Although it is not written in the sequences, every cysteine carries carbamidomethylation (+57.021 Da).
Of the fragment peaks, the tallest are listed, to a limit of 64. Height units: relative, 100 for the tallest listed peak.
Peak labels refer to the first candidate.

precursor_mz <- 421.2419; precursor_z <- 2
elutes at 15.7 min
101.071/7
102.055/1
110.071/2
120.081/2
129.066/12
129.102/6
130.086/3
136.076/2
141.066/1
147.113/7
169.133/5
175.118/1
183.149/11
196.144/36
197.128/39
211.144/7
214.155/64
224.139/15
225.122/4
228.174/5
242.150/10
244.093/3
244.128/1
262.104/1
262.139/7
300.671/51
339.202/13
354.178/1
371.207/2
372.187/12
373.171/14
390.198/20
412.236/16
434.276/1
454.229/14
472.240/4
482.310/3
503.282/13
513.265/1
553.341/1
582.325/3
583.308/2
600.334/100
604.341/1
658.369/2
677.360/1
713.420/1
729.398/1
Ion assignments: 101.071 a(1), 129.102 y(1)-H2O, 130.086 y(1)-NH3, 147.113 y(1), 183.149 int(IP-CO), 211.144 int(IP), 214.155 a(2), 224.139 b(2)-H2O, 225.122 b(2)-NH3, 242.150 b(2), 244.093 int(QD), 244.128 y(2)-H2O, 262.139 y(2), 300.671 y(5)++, 339.202 b(3), 372.187 y(3)-H2O, 373.171 y(3)-NH3, 390.198 y(3), 412.236 p-H2O++, 434.276 b(4)-H2O, 454.229 int(PIQD), 503.282 y(4), 582.325 y(5)-H2O, 583.308 y(5)-NH3, 600.334 y(5), 677.360 b(6)-H2O, 713.420 y(6)
Top hit: QIPIQDK
Conf.: 99%
Also possible: -
Modified residues: none | Molecular formula: C37H64N10O12 | Bonds covered: 6 of 6 | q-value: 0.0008 | Measured neutral mass: 840.469 Da | Residues whose order the peaks leave open: none

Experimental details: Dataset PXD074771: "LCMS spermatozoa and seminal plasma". The sample material stems from Equus caballus. Ejaculates separated into seminal plasma and sperm pellet; proteins digested and analysed by Vanquish nanoLC with Orbitrap Exploris 240 in DDA mode; Sequest HT search against horse UniProt proteome, 1% FDR. Conditions of this sample: material: seminal plasma. Peptides were generated by digestion with trypsin. Tandem mass spectra were obtained by HCD.